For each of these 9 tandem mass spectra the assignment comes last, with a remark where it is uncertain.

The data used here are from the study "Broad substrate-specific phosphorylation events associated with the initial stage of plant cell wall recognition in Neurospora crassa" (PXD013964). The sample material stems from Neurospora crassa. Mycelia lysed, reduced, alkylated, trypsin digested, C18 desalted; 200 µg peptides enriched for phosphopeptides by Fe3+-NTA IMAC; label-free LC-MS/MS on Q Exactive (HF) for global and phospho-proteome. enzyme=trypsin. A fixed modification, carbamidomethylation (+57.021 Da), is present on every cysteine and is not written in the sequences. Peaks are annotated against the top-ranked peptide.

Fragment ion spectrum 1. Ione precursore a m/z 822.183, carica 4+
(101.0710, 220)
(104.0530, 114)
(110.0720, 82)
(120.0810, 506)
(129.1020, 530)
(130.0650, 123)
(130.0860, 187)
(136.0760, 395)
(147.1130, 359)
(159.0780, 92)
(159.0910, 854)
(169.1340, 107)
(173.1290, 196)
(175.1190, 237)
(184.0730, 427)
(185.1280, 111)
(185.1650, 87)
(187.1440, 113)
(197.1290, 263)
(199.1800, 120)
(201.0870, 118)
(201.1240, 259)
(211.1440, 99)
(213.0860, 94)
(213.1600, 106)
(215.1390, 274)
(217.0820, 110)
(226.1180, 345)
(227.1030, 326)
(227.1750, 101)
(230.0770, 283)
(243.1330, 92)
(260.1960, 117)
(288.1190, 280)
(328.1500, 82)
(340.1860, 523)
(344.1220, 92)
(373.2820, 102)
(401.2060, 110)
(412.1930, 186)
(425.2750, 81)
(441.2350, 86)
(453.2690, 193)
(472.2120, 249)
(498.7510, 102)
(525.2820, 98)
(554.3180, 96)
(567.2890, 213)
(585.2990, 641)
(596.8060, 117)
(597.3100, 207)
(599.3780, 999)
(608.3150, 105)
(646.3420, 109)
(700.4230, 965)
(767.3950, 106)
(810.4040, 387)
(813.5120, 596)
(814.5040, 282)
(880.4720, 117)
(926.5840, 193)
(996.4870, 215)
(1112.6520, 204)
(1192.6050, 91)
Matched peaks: 101.0710 imm Q; 104.0530 imm M; 129.1020 y1-H2O+; 130.0860 y1-NH3+; 147.1130 y1+; 159.0780 internal SA; 159.0910 imm W; 173.1290 internal TV-CO; 185.1280 internal AL; 187.1440 y3++; 197.1290 internal LT-H2O; 199.1800 internal LL-CO; 201.0870 internal AE; 201.1240 internal TV; 211.1440 internal LP; 215.1390 internal LT; 217.0820 internal ES; 226.1180 internal PQ; 227.1030 internal PE; 227.1750 internal LL; 230.0770 b2+; 243.1330 internal EI; 260.1960 y2+; 288.1190 internal ESA; 328.1500 internal TPE; 340.1860 internal PEL; 344.1220 b3+; 373.2820 y3+; 401.2060 internal SAEI; 425.2750 internal LLTP; 441.2350 internal LTPE; 453.2690 internal PELI; 472.2120 b4+; 498.7510 b8++; 525.2820 internal LPQW; 567.2890 b5-H2O+; 585.2990 b5+; 596.8060 b10-H2O++; 597.3100 b10-NH3++; 599.3780 y5+; 646.3420 b11-H2O++; 700.4230 y6+; 810.4040 b7+; 813.5120 y7+; 926.5840 y8+; 996.4870 b8+; 1112.6520 y10+; 1192.6050 b10-H2O+
Shortlist:
1) DNNKLPQWLTVMTESAEITDALLTPELIK at M+2 99%
Theoretical neutral mass: 3282.7057 Da | Cleavages seen: 14 of 28 | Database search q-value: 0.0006 | Order not fixed by the main ion series: D1-N2, P6-Q7, L9-T19, D20-A21, P25-E26

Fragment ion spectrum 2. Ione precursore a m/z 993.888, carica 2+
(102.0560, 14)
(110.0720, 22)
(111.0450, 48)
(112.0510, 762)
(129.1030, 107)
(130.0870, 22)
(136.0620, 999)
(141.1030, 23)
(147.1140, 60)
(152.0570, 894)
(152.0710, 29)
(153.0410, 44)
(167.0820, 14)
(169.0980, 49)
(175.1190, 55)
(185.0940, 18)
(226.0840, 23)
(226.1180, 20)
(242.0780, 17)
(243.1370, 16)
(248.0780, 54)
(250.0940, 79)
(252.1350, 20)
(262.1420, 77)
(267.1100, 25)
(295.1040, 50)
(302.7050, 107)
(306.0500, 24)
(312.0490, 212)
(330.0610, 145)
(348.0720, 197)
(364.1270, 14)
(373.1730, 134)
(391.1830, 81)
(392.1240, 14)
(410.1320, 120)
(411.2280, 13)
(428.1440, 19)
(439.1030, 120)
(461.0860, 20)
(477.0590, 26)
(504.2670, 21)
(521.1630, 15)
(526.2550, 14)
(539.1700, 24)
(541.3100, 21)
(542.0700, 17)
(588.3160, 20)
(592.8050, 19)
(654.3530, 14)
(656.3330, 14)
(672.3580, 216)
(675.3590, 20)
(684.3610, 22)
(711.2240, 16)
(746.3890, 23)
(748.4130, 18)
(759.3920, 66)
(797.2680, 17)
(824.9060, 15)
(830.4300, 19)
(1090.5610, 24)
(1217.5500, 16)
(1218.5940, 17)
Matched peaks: 102.0560 a1+; 129.1030 y1-H2O+; 130.0870 y1-NH3+; 147.1140 y1+; 262.1420 y2+; 373.1730 y3-H2O+; 391.1830 y3+; 428.1440 b5-H2O+; 504.2670 y4+; 654.3530 y6-H2O+; 672.3580 y6+; 759.3920 y7+; 830.4300 y8+
Shortlist:
1) EGSGDENGS(+79.97)DQASPAIEDK at M+1 50%
2) EGS(+79.97)GDENGSDQASPAIEDK at M+1 35%

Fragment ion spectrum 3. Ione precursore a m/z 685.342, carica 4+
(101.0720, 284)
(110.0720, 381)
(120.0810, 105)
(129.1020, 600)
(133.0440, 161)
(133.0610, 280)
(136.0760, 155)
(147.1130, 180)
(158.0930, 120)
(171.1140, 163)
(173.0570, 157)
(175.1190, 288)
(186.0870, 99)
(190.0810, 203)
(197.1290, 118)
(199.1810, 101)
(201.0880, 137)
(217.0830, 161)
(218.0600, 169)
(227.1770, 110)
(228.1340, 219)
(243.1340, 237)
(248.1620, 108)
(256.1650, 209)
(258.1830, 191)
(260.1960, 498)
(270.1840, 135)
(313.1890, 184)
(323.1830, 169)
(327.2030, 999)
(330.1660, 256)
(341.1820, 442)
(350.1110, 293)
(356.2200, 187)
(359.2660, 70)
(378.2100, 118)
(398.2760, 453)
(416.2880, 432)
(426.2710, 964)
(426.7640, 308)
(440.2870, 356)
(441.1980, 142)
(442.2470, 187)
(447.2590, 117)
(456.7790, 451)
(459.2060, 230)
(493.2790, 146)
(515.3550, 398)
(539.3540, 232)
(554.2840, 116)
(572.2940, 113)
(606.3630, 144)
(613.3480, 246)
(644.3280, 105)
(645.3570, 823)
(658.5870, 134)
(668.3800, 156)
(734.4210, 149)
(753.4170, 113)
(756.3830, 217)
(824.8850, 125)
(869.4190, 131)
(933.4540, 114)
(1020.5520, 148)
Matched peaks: 101.0720 imm Q; 110.0720 imm H; 129.1020 y1-H2O+; 147.1130 y1+; 201.0880 b2+; 248.1620 y2+; 323.1830 y6++; 378.2100 y7-H2O++; 447.2590 y4+; 572.2940 b11++; 645.3570 y6+; 753.4170 b7-H2O+; 756.3830 y7-NH3+; 869.4190 b17++; 933.4540 b18++
Shortlist:
1) EAVKETLIGSDEHAAADQVQPTAQTK at M+1 45%
2) EAVKETLIGSDEHAAADQVQ(+0.98)PTAQTK 35%
3) EAVKETLIGSDEHAAADQ(+0.98)VQPTAQTK 10%

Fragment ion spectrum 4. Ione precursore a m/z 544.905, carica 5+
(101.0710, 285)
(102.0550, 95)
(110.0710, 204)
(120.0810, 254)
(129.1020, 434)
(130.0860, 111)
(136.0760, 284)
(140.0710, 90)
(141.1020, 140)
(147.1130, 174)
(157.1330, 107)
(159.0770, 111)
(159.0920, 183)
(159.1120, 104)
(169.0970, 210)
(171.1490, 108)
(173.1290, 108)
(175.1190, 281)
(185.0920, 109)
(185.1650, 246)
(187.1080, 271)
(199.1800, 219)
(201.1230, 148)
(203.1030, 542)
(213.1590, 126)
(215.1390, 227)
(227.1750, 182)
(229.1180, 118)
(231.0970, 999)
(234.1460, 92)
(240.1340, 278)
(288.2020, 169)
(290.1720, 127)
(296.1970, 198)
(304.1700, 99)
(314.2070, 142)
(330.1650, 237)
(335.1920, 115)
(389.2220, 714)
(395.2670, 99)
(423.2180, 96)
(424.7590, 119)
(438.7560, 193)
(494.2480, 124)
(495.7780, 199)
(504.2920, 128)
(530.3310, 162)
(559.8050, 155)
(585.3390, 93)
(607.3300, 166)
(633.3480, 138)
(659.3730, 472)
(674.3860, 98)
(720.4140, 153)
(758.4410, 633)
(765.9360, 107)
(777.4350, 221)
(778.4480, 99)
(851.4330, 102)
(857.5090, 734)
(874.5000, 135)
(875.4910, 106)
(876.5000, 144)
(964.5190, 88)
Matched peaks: 101.0710 imm Q; 102.0550 imm E; 110.0710 imm H; 129.1020 y1-H2O+; 130.0860 y1-NH3+; 147.1130 y1+; 159.0920 y3-H2O++; 234.1460 y2+; 240.1340 internal APA; 304.1700 b5++; 335.1920 y3+; 389.2220 b7++; 438.7560 b8++; 494.2480 b4+; 495.7780 b9++; 559.8050 b10++; 585.3390 y5+; 607.3300 b5+; 720.4140 b6+; 765.9360 y14++; 777.4350 b7+; 851.4330 y7+; 876.5000 b8+; 964.5190 y8+
Shortlist:
1) RAHELIGVNQAPAALTLLHEHITSK at M+1 98%
Theoretical neutral mass: 2718.4929 Da | Cleavages seen: 14 of 24 | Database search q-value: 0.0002 | Order not fixed by the main ion series: R1-E4, P12-L17, H19-E20, H21-I22

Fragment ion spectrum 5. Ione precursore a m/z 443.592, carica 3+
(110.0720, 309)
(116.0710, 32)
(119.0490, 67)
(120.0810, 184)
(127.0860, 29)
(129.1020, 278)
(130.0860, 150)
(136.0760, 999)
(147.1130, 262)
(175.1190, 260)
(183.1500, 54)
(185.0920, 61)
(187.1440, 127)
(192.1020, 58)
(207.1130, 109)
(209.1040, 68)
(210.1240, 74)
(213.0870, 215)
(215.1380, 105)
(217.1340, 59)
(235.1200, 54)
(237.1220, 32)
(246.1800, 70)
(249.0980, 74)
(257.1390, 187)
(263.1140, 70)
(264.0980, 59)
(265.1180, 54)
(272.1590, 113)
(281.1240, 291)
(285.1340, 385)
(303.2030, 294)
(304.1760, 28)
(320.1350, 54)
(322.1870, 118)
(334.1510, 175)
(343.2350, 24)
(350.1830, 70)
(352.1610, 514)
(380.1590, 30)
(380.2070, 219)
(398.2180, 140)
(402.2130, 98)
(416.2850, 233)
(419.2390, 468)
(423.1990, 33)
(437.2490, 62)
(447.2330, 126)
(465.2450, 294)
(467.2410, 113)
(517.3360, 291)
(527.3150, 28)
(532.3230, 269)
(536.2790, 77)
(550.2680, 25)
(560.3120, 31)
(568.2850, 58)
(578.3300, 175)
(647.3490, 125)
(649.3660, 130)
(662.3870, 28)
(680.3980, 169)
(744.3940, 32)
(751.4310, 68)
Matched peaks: 110.0720 imm H; 116.0710 a1+; 129.1020 y1-H2O+; 130.0860 y1-NH3+; 136.0760 imm Y; 147.1130 y1+; 187.1440 internal TL-CO; 209.1040 internal HA; 215.1380 internal TL; 237.1220 internal YT-CO; 246.1800 y2+; 263.1140 b2-H2O+; 265.1180 internal YT; 272.1590 internal TLG; 281.1240 b2+; 303.2030 y3+; 322.1870 internal HAL; 334.1510 b3-H2O+; 352.1610 b3+; 416.2850 y4+; 437.2490 a4+; 447.2330 b4-H2O+; 465.2450 b4+; 517.3360 y5+; 560.3120 b5-H2O+; 578.3300 b5+; 649.3660 b6+; 662.3870 y6-H2O+; 680.3980 y6+; 751.4310 y7+
Shortlist:
1) E(+14.02)HALLAYTLGVK 90%
Theoretical neutral mass: 1327.7500 Da | Cleavages seen: 10 of 11 | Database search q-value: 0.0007 | Order not fixed by the main ion series: E1-H2

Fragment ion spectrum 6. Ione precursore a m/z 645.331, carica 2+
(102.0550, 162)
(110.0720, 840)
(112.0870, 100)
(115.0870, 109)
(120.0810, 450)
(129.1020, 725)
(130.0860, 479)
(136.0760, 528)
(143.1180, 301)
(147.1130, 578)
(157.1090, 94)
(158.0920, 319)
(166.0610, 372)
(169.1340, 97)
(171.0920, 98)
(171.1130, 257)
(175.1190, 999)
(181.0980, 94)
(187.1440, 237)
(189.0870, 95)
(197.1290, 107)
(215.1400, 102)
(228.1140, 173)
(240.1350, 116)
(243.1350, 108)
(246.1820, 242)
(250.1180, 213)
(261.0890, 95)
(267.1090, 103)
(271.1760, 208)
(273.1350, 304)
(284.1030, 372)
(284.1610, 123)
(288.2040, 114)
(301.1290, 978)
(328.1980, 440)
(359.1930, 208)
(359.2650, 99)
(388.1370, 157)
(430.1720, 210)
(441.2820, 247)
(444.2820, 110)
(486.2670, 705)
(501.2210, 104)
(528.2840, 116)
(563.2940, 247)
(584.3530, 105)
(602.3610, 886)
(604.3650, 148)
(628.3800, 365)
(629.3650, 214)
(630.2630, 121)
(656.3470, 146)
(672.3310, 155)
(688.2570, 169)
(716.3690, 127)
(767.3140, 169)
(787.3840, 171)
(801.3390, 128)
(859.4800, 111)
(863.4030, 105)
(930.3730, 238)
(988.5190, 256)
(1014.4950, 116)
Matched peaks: 102.0550 imm E; 110.0720 imm H; 129.1020 y1-H2O+; 130.0860 y1-NH3+; 136.0760 imm Y; 147.1130 y1+; 246.1820 y2+; 273.1350 a2+; 301.1290 b2+; 359.2650 y3+; 388.1370 internal EEE; 430.1720 b3+; 501.2210 internal EEEI; 563.2940 y9++; 688.2570 b5+; 801.3390 b6+; 859.4800 y7+; 930.3730 b7+; 988.5190 y8+
Shortlist:
1) YHEEEIELVK at M+1 99%
Theoretical neutral mass: 1287.6347 Da | Cleavages seen: 8 of 9 | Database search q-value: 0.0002 | Order not fixed by the main ion series: none

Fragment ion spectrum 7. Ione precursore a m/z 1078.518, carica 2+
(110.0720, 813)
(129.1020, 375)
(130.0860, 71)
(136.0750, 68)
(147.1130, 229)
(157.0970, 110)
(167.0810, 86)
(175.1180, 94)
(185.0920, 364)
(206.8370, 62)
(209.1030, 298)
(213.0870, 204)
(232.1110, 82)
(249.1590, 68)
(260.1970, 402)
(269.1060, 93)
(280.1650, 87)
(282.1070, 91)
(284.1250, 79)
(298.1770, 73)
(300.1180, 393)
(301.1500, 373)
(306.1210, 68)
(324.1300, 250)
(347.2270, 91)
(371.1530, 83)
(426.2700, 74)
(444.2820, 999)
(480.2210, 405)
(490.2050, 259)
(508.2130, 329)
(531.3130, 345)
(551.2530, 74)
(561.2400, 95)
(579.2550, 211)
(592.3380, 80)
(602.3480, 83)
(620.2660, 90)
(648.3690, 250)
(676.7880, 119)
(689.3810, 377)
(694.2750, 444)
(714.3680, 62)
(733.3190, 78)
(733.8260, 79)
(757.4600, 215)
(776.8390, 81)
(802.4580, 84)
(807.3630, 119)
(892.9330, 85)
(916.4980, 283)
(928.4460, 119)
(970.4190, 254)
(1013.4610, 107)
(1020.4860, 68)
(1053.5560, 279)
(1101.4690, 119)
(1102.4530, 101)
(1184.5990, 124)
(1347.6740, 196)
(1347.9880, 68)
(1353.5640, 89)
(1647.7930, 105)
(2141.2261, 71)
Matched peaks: 110.0720 imm H; 129.1020 y1-H2O+; 130.0860 y1-NH3+; 136.0750 imm Y; 147.1130 y1+; 157.0970 a2+; 167.0810 b2-H2O+; 185.0920 b2+; 209.1030 internal AH; 213.0870 internal PD; 260.1970 y2+; 269.1060 internal MH; 280.1650 internal PSL-H2O; 282.1070 b3-H2O+; 284.1250 internal PDA; 298.1770 internal PSL; 300.1180 b3+; 324.1300 internal DAH; 347.2270 y3+; 371.1530 b4+; 426.2700 y4-H2O+; 444.2820 y4+; 480.2210 a5+; 490.2050 b5-H2O+; 508.2130 b5+; 531.3130 y5+; 551.2530 a6+; 561.2400 b6-H2O+; 579.2550 b6+; 602.3480 y6+; 676.7880 b12++; 689.3810 y7+; 694.2750 b7+; 733.3190 b13++; 733.8260 b13++ 13C; 776.8390 b14++; 802.4580 y8+; 807.3630 b8+; 916.4980 y9+; 970.4190 b9+; 1053.5560 y10+; 1101.4690 b10+; 1184.5990 y11+; 1347.6740 y12+
Shortlist:
1) SPDAHADLYMHNLSASPSLK at M+2 99%
Theoretical neutral mass: 2153.0212 Da | Cleavages seen: 18 of 19 | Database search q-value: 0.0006 | Order not fixed by the main ion series: S1-P2

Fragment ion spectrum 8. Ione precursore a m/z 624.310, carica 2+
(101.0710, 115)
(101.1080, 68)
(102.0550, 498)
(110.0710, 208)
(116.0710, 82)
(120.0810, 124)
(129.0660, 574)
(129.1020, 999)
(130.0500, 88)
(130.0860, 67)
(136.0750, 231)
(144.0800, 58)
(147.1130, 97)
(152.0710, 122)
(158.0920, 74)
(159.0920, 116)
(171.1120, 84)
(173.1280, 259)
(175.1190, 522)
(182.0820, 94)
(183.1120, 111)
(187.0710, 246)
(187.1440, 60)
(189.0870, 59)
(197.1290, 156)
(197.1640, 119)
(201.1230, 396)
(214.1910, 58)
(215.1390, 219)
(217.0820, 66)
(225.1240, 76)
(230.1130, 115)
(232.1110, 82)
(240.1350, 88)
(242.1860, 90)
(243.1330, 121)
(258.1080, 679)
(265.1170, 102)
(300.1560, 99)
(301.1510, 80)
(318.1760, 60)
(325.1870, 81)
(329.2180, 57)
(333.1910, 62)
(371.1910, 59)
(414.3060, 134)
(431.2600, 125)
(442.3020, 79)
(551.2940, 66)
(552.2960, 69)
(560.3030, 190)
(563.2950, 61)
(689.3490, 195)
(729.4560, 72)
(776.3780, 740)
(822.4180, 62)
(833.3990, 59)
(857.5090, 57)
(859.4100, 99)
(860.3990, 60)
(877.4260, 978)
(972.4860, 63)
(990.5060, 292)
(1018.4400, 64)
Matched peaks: 101.0710 a2+; 102.0550 imm E; 129.0660 b2+; 158.0920 y1-NH3+; 175.1190 y1+; 187.0710 internal GE; 187.1440 internal LT-CO; 189.0870 internal TS; 197.1290 internal LT-H2O; 215.1390 internal LT; 217.0820 internal SE; 225.1240 internal EL-H2O; 230.1130 a3+; 243.1330 internal EL; 258.1080 b3+; 300.1560 internal GEL; 301.1510 y2-NH3+; 318.1760 y2+; 371.1910 b4+; 431.2600 y3+; 560.3030 y4+; 689.3490 y5+; 776.3780 y6+; 859.4100 y7-H2O+; 860.3990 y7-NH3+; 877.4260 y7+; 972.4860 y8-H2O+; 990.5060 y8+
Shortlist:
1) AGELTSEELE(+14.02)R 90%
Theoretical neutral mass: 1246.6041 Da | Cleavages seen: 9 of 10 | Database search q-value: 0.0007 | Order not fixed by the main ion series: A1-G2

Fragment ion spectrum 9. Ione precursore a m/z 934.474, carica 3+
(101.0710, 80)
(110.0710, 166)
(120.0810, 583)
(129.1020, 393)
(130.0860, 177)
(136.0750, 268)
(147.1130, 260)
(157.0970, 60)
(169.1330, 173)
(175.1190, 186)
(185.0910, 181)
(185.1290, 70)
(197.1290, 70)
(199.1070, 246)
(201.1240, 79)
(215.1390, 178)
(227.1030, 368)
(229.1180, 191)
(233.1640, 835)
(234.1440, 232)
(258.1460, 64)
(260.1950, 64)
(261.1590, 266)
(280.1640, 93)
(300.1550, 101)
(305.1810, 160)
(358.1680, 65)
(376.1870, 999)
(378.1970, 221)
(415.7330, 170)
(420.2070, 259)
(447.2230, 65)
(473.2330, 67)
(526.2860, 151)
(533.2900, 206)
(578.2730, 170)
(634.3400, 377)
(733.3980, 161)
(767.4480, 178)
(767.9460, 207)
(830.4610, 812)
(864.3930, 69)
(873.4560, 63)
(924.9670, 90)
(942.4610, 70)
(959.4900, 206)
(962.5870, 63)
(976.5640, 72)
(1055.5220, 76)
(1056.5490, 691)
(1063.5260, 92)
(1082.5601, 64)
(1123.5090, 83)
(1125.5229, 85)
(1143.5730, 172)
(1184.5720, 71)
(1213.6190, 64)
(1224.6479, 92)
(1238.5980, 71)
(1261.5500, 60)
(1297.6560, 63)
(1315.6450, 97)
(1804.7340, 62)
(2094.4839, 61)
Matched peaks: 101.0710 imm Q; 120.0810 imm F; 129.1020 y1-H2O+; 130.0860 y1-NH3+; 147.1130 y1+; 157.0970 internal SP-CO; 169.1330 internal PV-CO; 185.0910 internal SP; 185.1290 internal LA; 197.1290 internal PV; 199.1070 internal PE-CO; 201.1240 internal VT; 215.1390 internal TI; 227.1030 internal PE; 229.1180 internal DL; 233.1640 a2+; 234.1440 y2+; 258.1460 y5-H2O++; 261.1590 b2+; 300.1550 internal DLA; 305.1810 y3+; 376.1870 b3+; 415.7330 y8++; 420.2070 y4+; 447.2230 internal FDLA; 526.2860 internal PVTID; 533.2900 y5+; 634.3400 y6+; 733.3980 y7+; 830.4610 y8+; 942.4610 b8-NH3+; 959.4900 b8+; 1056.5490 b9+; 1063.5260 y21++; 1143.5730 y11+; 1297.6560 b12-H2O+; 1315.6450 b12+
Shortlist:
1) IFDLADQRPATSPSGTSPEPVTIDASK at M+1 99%
Theoretical neutral mass: 2799.3927 Da | Cleavages seen: 15 of 26 | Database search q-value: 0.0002 | Order not fixed by the main ion series: I1-F2, L4-D6, Q7-R8, A10-S12, P13-T16, S17-E19